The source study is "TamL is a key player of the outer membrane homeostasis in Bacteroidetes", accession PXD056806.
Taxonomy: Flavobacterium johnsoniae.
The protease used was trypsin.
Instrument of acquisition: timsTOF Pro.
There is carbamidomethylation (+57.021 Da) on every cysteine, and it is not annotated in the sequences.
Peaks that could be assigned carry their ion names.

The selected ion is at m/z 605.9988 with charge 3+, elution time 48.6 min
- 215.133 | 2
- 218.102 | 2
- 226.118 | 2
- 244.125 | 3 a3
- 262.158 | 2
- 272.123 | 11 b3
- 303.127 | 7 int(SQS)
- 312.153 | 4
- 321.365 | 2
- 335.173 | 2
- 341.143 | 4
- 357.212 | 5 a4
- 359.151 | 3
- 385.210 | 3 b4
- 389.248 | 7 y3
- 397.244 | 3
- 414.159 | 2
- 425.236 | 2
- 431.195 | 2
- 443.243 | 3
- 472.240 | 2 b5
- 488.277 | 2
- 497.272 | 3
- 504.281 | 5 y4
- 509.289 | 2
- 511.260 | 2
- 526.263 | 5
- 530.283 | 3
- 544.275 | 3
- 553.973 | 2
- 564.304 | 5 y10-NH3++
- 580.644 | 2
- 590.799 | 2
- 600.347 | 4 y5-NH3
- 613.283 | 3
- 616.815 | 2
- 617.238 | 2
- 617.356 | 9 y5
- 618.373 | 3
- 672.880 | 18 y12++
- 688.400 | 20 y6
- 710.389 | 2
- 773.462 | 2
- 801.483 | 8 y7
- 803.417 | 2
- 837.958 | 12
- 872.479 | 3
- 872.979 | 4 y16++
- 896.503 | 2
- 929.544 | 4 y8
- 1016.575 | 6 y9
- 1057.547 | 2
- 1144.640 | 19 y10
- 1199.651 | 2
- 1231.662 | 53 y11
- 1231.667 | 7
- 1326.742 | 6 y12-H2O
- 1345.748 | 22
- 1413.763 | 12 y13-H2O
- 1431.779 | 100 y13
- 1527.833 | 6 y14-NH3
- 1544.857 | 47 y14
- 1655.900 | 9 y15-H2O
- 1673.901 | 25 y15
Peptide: AAEISISQSQLALDKNK [near certain]
Modifications: none; Chemical formula: C77H134N22O28; Theoretical neutral mass: 1814.9738 Da; Cleavages seen: 14 of 16; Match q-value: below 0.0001; Protein's organism: Flavobacterium johnsoniae; Stretches of unproven order: K15-K17